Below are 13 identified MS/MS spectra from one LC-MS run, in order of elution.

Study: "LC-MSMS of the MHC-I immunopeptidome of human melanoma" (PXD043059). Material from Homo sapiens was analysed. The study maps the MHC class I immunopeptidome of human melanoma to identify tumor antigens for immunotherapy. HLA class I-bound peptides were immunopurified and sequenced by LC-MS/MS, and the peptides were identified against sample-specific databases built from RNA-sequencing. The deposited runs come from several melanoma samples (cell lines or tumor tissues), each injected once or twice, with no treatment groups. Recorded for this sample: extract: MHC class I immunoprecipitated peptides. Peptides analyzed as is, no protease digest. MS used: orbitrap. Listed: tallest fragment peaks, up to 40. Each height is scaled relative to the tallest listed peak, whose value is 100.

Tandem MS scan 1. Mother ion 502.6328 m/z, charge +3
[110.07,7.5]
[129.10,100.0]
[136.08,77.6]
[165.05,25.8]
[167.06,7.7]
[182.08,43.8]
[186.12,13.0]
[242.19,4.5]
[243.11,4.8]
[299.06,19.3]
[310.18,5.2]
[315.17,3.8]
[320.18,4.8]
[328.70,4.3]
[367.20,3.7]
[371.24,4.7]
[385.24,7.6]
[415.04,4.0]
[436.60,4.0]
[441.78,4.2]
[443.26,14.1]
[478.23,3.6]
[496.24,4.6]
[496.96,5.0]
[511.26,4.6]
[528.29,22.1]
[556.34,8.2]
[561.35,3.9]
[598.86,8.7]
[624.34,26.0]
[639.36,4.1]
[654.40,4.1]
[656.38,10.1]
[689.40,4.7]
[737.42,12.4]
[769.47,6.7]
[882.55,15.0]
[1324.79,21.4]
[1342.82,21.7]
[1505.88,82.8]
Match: KQRDKLIKEGKY (99%)
Modified residues: none
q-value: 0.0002
Taxon: Homo sapiens
Order taken from the database: Q2-D4
Peak labels:
1505.88	precursor+
136.08	imm Y
182.08	y1+
624.34	y5+
528.29	b4+
1324.79	b11+
882.55	b7+
443.26	internal KEGK
186.12	internal GK
737.42	y6+
656.38	b5+
598.86	b10++
385.24	b6++
769.47	b6+
310.18	y2+
496.96	precursor-NH3+++
320.18	b5-NH3++
689.40	y11++
496.24	y4+
511.26	b4-NH3+
242.19	internal KL
328.70	b5++
441.78	b7++
654.40	b11-NH3++
639.36	b5-NH3+
561.35	b9-H2O++
315.17	internal KEG
367.20	y3+
478.23	y4-H2O+

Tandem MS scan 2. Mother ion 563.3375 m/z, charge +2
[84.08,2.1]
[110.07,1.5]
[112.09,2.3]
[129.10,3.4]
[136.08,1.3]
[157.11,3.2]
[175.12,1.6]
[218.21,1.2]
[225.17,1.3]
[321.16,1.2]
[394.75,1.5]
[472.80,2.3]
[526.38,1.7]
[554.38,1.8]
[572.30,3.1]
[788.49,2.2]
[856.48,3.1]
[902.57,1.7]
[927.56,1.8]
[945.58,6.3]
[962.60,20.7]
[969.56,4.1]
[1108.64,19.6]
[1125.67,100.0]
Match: RLGKVPHRY (90%)
Modified residues: none
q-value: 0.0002
Taxon: Homo sapiens
Order taken from the database: G3-V5, P6-H7
Peak labels:
1125.67	precursor+
969.56	y8+
572.30	y4+
856.48	y7+
112.09	imm R-NH3
472.80	b8++
788.49	b7+
84.08	imm K-NH3
554.38	b5+
927.56	b8-NH3+
526.38	a5+
110.07	imm H
394.75	b7++
136.08	imm Y
321.16	y2-NH3+

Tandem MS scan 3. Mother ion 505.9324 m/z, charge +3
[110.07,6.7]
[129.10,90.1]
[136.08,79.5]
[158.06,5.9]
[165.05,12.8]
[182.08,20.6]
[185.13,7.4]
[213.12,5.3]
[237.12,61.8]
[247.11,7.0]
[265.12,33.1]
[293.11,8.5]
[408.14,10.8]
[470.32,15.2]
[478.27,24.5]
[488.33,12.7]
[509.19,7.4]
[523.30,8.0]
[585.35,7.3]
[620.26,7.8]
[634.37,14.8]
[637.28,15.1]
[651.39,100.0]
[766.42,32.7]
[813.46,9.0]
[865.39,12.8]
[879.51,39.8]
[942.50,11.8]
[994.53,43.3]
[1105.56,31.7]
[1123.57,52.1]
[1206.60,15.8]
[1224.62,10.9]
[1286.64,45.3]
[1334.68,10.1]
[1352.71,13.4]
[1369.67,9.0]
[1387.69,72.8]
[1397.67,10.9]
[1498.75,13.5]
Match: KTYEDIDKRGKY (99%)
Modified residues: none
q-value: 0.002
Taxon: Homo sapiens
Order taken from the database: R9-G10
Peak labels:
651.39	y5+
136.08	imm Y
1387.69	y11+
237.12	internal TY-CO
1123.57	y9+
1286.64	y10+
994.53	y8+
879.51	y7+
265.12	internal TY
766.42	y6+
1105.56	y9-H2O+
182.08	y1+
1206.60	b10+
470.32	internal KRGK
637.28	b5+
634.37	y5-NH3+
865.39	b7+
408.14	internal YED
1369.67	y11-H2O+
293.11	internal YE
523.30	y4+
620.26	b5-NH3+
509.19	internal TYED
247.11	internal TY-H2O
213.12	b2-NH3+

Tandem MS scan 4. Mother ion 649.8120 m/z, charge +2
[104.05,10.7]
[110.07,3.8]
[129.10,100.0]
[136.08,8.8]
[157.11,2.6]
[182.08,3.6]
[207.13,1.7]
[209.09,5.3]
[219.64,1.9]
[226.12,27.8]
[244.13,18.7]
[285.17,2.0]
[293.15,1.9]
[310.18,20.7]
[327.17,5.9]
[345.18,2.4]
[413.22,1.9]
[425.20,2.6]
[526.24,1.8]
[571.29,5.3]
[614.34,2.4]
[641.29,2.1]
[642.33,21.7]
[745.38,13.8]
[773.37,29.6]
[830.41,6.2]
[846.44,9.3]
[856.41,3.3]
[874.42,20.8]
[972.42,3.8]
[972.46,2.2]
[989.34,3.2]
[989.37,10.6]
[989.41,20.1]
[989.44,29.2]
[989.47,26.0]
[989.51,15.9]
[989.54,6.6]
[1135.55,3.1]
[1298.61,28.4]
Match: RQQGTAMTDKY (99%)
Modified residues: none
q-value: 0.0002
Taxon: Homo sapiens
Order taken from the database: R1-Q2, G4-T5
Peak labels:
773.37	b7+
989.44	b9+
1298.61	precursor+
642.33	b6+
874.42	b8+
310.18	y2+
745.38	a7+
104.05	imm M
136.08	imm Y
571.29	b5+
972.42	b9-NH3+
182.08	y1+
856.41	b8-H2O+
425.20	y3+
614.34	a6+
641.29	precursor-NH3++
285.17	b2+
413.22	b3+
293.15	y2-NH3+
526.24	y4+

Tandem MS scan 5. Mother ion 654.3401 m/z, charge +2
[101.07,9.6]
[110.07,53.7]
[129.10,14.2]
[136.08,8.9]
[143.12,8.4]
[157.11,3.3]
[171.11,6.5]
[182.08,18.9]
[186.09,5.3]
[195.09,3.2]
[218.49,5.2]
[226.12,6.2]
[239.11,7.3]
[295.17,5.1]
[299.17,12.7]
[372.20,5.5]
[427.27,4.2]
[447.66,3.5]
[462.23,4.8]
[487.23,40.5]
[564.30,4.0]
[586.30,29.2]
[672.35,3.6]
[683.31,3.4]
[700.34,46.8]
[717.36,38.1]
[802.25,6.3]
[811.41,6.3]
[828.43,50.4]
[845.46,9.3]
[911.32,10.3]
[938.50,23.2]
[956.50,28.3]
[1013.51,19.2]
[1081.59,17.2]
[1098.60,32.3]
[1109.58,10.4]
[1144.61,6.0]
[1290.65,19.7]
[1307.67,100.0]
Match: RSQDVNKQGLY (99%)
Modified residues: none
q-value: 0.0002
Taxon: Homo sapiens
Order taken from the database: R1-Q3
Peak labels:
1307.67	precursor+
828.43	b7+
700.34	b6+
487.23	b4+
586.30	b5+
956.50	b8+
1013.51	b9+
182.08	y1+
299.17	internal QGL
1109.58	b10-NH3+
101.07	imm Q
136.08	imm Y
143.12	internal GL-CO
171.11	internal GL
811.41	b7-NH3+
372.20	b3+
186.09	internal QG
295.17	y2+
462.23	y4-H2O+
427.27	internal KQGL
672.35	a6+
683.31	b6-NH3+

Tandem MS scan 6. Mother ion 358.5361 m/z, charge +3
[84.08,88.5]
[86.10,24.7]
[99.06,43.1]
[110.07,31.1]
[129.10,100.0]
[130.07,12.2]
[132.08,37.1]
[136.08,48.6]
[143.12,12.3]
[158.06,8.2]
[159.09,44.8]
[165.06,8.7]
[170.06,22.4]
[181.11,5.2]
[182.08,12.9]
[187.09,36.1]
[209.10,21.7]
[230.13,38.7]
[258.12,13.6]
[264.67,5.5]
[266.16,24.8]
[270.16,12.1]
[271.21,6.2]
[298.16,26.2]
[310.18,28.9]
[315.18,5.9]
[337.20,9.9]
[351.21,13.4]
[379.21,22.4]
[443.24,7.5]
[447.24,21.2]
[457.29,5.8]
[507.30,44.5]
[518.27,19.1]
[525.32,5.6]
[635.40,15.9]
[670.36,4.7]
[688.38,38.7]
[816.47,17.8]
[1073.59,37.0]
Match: AWKGIAHKY (99%)
Modified residues: none
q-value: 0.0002
Taxon: Homo sapiens
Order taken from the database: A1-W2
Peak labels:
84.08	imm K-NH3
136.08	imm Y
159.09	imm W
688.38	y6+
230.13	a2+
1073.59	precursor+
110.07	imm H
310.18	y2+
86.10	imm L/I
379.21	internal GIAH
447.24	y3+
518.27	y4+
816.47	y7+
258.12	b2+
182.08	y1+
337.20	internal AHK
443.24	b4+

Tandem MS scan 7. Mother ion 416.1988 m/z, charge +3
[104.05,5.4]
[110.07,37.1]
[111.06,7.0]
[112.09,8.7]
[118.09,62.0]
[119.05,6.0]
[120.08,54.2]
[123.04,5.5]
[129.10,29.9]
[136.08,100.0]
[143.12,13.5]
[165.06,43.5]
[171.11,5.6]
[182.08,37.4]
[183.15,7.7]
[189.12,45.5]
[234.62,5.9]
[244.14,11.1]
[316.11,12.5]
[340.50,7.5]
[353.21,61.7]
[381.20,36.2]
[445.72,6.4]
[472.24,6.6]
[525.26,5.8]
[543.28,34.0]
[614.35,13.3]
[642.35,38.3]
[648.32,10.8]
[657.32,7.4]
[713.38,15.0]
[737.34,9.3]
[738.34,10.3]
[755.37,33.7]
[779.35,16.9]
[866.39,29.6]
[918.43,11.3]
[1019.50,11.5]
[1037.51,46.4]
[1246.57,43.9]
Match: RSHSMRYFY (99%)
Modified residues: none
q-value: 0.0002
Taxon: Homo sapiens
Order taken from the database: R1-S2
Peak labels:
136.08	imm Y
353.21	a3+
120.08	imm F
182.08	y1+
110.07	imm H
381.20	b3+
755.37	b6+
866.39	y6+
779.35	y5+
918.43	b7+
244.14	b2+
648.32	y4+
738.34	b6-NH3+
112.09	imm R-NH3
234.62	b4++
104.05	imm M

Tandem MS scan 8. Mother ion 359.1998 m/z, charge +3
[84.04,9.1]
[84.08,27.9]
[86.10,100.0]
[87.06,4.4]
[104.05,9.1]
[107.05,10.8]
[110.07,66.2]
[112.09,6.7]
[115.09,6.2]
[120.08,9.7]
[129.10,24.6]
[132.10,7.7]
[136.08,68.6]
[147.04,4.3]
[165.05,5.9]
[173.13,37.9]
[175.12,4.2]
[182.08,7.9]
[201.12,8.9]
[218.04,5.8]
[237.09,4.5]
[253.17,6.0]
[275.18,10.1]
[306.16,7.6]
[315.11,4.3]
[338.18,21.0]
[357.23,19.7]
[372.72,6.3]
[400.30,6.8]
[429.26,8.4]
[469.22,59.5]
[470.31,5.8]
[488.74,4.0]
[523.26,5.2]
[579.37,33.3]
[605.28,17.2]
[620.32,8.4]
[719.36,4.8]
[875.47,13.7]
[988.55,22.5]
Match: SLRLHYRM (99%)
Modified residues: none
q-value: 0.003
Taxon: Homo sapiens
Order taken from the database: R7-M8
Peak labels:
86.10	imm L/I
136.08	imm Y
110.07	imm H
469.22	y3+
173.13	a2+
988.55	y7+
357.23	b3+
875.47	y6+
104.05	imm M
201.12	b2+
306.16	y2+
112.09	imm R-NH3
470.31	b4+
719.36	y5+

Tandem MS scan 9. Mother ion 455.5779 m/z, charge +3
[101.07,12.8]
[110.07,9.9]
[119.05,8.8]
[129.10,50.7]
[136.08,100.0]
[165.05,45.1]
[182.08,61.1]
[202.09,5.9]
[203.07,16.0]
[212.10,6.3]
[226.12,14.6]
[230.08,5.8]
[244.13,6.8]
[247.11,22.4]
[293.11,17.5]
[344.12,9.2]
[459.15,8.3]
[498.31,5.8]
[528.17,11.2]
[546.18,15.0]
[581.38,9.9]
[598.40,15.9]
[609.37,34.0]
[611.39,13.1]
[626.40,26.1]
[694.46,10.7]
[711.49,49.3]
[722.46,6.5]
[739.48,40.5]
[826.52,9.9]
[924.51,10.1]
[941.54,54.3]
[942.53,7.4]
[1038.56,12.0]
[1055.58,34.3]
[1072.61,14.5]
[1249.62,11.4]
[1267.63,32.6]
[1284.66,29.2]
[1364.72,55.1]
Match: KVRELISDNQY (99%)
Modified residues: none
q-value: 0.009
Taxon: Homo sapiens
Order taken from the database: K1-L5
Peak labels:
136.08	imm Y
182.08	y1+
1364.72	precursor+
941.54	b8+
711.49	a6+
739.48	b6+
1055.58	b9+
609.37	b5-NH3+
626.40	b5+
293.11	y2-NH3+
203.07	internal SD
598.40	a5+
101.07	imm Q
1038.56	b9-NH3+
826.52	b7+
722.46	b6-NH3+
230.08	internal DN
498.31	internal VREL

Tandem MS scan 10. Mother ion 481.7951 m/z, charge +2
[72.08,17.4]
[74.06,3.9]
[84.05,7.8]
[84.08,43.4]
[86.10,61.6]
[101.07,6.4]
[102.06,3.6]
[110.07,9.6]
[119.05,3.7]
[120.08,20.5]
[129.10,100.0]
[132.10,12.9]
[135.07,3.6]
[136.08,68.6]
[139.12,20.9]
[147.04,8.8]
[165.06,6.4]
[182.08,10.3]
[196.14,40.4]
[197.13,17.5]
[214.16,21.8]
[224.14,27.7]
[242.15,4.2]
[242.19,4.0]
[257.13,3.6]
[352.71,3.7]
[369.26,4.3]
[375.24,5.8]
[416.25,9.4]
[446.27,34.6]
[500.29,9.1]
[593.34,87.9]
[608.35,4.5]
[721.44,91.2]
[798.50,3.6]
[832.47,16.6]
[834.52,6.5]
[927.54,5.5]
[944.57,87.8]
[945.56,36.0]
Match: QLKFARSL (99%)
Modified residues: none
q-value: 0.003
Taxon: Homo sapiens
Order taken from the database: R6-S7
Peak labels:
721.44	y6+
593.34	y5+
86.10	imm L/I
84.08	imm K-NH3
446.27	y4+
224.14	b2-H2O+
214.16	a2+
120.08	imm F
132.10	y1+
416.25	b7++
500.29	b4-NH3+
84.05	imm Q-NH3
834.52	y7+
101.07	a1+
375.24	y3+
242.15	b2+
242.19	internal LK
352.71	y6-NH3++

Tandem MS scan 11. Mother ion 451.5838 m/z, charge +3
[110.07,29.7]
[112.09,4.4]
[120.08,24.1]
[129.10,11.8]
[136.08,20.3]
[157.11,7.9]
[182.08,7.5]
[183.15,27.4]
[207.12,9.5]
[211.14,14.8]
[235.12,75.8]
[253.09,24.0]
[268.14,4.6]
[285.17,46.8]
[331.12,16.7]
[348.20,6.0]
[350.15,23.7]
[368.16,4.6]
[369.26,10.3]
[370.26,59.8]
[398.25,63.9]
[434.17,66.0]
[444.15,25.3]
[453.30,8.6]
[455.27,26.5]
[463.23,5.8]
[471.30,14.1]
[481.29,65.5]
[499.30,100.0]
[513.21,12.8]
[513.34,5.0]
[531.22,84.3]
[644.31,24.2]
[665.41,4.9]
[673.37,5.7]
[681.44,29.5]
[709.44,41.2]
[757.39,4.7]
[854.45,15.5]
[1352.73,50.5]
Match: RQITPILPHDY (99%)
Modified residues: none
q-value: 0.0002
Taxon: Homo sapiens
Order taken from the database: R1-Q2, H9-D10
Peak labels:
499.30	b4+
531.22	y4+
235.12	internal PH
434.17	y3+
481.29	b4-H2O+
398.25	b3+
370.26	a3+
1352.73	precursor+
285.17	b2+
709.44	b6+
110.07	imm H
681.44	a6+
183.15	internal PI-CO
644.31	y5+
253.09	internal HD
350.15	internal PHD
136.08	imm Y
854.45	y7+
211.14	internal PI
471.30	a4+
513.21	y4-H2O+
207.12	internal PH-CO
182.08	y1+
348.20	internal LPH
673.37	internal PILPHD
757.39	y6+
268.14	b2-NH3+
112.09	imm R-NH3

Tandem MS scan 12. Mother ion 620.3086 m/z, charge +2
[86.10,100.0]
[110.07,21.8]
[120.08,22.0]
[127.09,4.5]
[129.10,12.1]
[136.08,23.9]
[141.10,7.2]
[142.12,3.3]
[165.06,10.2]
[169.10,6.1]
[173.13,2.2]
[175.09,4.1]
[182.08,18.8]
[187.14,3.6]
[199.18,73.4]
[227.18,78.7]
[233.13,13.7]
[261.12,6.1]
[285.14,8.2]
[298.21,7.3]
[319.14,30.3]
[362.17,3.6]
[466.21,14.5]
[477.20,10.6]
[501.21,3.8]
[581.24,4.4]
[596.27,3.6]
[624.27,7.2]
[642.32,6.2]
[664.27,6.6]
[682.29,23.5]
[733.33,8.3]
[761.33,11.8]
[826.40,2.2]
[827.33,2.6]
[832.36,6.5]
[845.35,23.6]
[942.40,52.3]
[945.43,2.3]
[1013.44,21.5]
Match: ILAPYTDFHY (99%)
Modified residues: none
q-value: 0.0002
Taxon: Homo sapiens
Order taken from the database: none
Peak labels:
86.10	imm L/I
227.18	b2+
199.18	a2+
942.40	y7+
319.14	y2+
136.08	imm Y
845.35	y6+
682.29	y5+
120.08	imm F
110.07	imm H
1013.44	y8+
182.08	y1+
466.21	y3+
233.13	internal PY-CO
761.33	internal PYTDFH
477.20	internal PYTD
285.14	internal FH
298.21	b3+
624.27	internal PYTDF
141.10	internal AP-CO
664.27	y5-H2O+
169.10	internal AP
261.12	internal PY
581.24	y4+
501.21	internal TDFH
362.17	internal PYT
827.33	y6-H2O+

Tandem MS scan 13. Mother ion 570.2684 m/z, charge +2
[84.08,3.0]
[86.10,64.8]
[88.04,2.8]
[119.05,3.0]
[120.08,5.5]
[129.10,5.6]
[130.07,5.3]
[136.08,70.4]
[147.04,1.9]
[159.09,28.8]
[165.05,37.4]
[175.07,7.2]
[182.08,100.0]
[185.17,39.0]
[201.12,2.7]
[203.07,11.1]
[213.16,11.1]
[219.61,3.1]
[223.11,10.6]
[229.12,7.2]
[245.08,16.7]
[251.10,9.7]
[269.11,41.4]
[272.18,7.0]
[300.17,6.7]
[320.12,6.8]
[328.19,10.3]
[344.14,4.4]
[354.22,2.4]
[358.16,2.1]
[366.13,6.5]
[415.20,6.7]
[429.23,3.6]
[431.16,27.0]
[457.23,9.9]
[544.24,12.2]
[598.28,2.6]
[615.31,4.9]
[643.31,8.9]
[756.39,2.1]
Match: LVDEWLDSY (99%)
Modified residues: none
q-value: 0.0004
Taxon: Homo sapiens
Order taken from the database: L1-V2
Peak labels:
182.08	y1+
136.08	imm Y
86.10	imm L/I
269.11	y2+
185.17	a2+
159.09	imm W
431.16	internal DEW
245.08	internal DE
544.24	internal DEWL
203.07	internal DS
213.16	b2+
328.19	b3+
457.23	b4+
251.10	y2-H2O+
643.31	b5+
229.12	internal LD
175.07	internal DS-CO
272.18	internal WL-CO
415.20	internal WLD
300.17	internal WL
366.13	y3-H2O+
615.31	a5+
344.14	internal VDE
88.04	imm D
201.12	internal LD-CO
756.39	b6+